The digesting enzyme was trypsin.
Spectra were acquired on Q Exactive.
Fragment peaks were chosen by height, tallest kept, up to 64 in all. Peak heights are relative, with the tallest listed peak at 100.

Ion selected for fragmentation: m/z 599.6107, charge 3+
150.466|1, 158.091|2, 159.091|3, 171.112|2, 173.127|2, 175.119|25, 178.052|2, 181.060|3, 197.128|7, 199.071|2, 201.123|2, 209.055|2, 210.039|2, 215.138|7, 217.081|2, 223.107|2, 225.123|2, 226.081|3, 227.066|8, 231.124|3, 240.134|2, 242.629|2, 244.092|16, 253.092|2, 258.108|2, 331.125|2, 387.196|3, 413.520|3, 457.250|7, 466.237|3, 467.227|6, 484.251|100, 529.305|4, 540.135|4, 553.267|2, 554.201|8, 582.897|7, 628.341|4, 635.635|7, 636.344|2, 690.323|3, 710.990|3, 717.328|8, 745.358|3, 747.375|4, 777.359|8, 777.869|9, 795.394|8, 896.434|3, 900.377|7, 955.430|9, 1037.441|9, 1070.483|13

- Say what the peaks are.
  175.12 [y1 +R], 387.20 [y3 +PD], 484.25 [y4 +P], 242.63 [y4++], 900.38 [y7 +DWD], 1037.44 [y8 +H], 244.09 [b2 +DQ], 331.13 [b3 +S], 158.09 [y1-NH3], 466.24 [y4-H2O], 467.23 [y4-NH3], 226.08 [b2-H2O], 227.07 [b2-NH3], 197.13 [TL-H2O internal], 215.14 [TL internal], 253.09 [HD internal], 554.20 [HDWD internal], 159.09 [imm W]

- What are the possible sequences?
  1. DQSSTLKHDWDPPDR 0.99